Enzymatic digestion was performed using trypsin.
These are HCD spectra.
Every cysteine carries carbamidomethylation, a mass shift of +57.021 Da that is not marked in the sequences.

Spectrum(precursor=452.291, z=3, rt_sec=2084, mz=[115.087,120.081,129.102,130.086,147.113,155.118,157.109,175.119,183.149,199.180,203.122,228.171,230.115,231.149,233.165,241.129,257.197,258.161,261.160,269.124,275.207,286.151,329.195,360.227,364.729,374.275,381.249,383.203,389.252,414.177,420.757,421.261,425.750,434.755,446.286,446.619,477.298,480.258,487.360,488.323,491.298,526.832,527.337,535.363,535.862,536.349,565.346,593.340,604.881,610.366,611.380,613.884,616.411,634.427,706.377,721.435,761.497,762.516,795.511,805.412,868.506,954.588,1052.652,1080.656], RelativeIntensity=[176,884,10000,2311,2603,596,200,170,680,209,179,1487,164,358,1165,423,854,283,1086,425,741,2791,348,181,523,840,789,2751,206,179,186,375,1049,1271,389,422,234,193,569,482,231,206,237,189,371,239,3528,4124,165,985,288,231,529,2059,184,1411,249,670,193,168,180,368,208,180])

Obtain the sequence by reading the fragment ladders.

Given a precursor m/z of 452.291 and a charge of 3+, the neutral mass equals 1353.851 Da.

From the C-terminus, the y series, with water plus one proton (19.018) as its origin:
y1 147.113: +128.095 = K
y2 275.207: +128.094 = K
y3 374.275: +99.068 = V
y4 487.360: +113.085 = L/I
y5 634.427: +147.067 = F
y6 762.516: +128.089 = K
The last y ion falls 592.34 short of MH+, which corresponds to an unassigned stretch

b series (read from the N-terminus; start 1.007, a proton):
b2 286.151: +285.144 = possibly E + R, or V + W (order not shown)
b3 383.203: +97.052 = P
b4 480.258: +97.055 = P
b5 593.340: +113.082 = L/I
b6 721.435: +128.095 = K
b7 868.506: +147.071 = F
b9 1080.656: +212.150 = possibly L/I + V (order not shown)
MH+ less water exceeds the last b ion by 256.19, corresponding to a gap consistent with K + K

These steps get as far as [285.144]PPLKFLVKK, leaving the gaps open. Each L may be isoleucine.

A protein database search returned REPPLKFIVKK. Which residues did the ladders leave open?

Gap 285.144 -> RE (285.144)
The whole peptide comes to 1353.850 Da, against 1353.851 measured.

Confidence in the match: very strong
Peaks accounted for:
147.113	y1
275.207	y2
374.275	y3
487.360	y4
634.427	y5
762.516	y6
535.363	y9^2
286.151	b2
383.203	b3
480.258	b4
593.340	b5
721.435	b6
868.506	b7
434.755	b7^2
491.298	b8^2
1080.656	b9
604.881	b10^2
129.102	y1-18
130.086	y1-17
257.197	y2-18
269.124	b2-17
425.750	b7-18^2
565.346	a5
446.286	precursor-18^3
446.619	precursor-17^3
228.171	internal-VK
233.165	internal-FI-28
261.160	internal-FI
360.227	internal-FIV
389.252	internal-LKF
488.323	internal-KFIV
120.081	immonium F